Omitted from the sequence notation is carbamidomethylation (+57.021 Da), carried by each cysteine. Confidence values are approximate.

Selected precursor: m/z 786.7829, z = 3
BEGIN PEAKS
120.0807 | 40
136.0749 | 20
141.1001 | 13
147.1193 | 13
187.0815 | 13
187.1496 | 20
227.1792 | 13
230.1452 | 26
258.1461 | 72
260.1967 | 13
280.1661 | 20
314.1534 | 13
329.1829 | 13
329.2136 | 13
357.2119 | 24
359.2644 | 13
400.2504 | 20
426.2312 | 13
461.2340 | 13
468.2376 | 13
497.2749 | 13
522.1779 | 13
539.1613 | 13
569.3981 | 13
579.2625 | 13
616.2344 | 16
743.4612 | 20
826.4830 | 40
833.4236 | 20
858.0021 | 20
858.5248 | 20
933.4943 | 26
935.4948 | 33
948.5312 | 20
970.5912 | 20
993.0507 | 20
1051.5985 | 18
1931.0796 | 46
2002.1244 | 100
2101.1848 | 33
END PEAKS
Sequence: SGIVASEGLLDAFKNISSPLVIK
ID confidence: 90%
Competing matches: n/a
Monoisotopic mass: 2357.3206 Da
Backbone bonds with an ion: 9 of 22
Measured neutral mass: 2357.327 Da
Identified fragments: 120.0807 is imm. F; 258.1461 is b3; 260.1967 is y2; 357.2119 is b4; 359.2644 is y3; 497.2749 is b6-H2O; 569.3981 is y5; 743.4612 is y7; 858.0021 is y16(2+); 970.5912 is y9; 993.0507 is y19-NH3(2+); 1931.0796 is y18; 2002.1244 is y19; 2101.1848 is y20

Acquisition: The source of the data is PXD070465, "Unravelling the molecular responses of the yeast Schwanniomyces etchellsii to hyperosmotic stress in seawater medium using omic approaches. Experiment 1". Cells lysed, protein cleaned on 1D SDS-PAGE gel, trypsin digestion; nanoLC C18, 45 min gradient, TripleTOF 6600plus in SWATH mode, spectral library from gel slices. Digest: trypsin. The mass spectrometer was TripleTOF 6600+.